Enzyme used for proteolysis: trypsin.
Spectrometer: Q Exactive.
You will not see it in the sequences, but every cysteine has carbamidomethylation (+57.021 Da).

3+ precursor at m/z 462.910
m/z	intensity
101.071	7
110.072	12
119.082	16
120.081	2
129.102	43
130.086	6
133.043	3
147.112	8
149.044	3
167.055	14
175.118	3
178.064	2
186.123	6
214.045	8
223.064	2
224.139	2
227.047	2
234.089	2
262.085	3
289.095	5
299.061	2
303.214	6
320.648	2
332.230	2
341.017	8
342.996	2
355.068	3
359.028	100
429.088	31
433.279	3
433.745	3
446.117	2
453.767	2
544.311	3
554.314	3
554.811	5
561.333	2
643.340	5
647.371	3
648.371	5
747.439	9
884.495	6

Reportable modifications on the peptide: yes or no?
No, none.

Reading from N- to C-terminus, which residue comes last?
That is lysine (K).

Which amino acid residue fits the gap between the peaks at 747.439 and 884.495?
The two peaks differ by 137.056; this matches histidine (H), residue mass 137.059.

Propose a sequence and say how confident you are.
1) TCQLHSVQTGKK [99%]

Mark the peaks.
immonium Q: 101.07
immonium H: 110.07
y(1)-H2O+: 129.10
y(1)-NH3+: 130.09
immonium C(cam): 133.04
y(1)+: 147.11
a(2)+: 234.09
b(2)+: 262.09
b(5)++: 320.65
y(3)+: 332.23
y(4)+: 433.28
y(8)-H2O++: 433.75
y(5)-NH3+: 544.31
y(10)-H2O++: 554.31
y(10)-NH3++: 554.81
y(5)+: 561.33
y(11)++: 643.34
y(7)+: 747.44
y(8)+: 884.50

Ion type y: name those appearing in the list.
y1, y3, y4, y5, y7, y8 and y11.

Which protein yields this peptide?
Cystatin domain-containing protein (DPMN_051147, A0A9D4CHD3), residues 85 to 96.

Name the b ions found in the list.
b2 and b5.

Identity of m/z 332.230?
m/z 332.230 = y(3)+; the last 3 residues (GKK), charge 1+.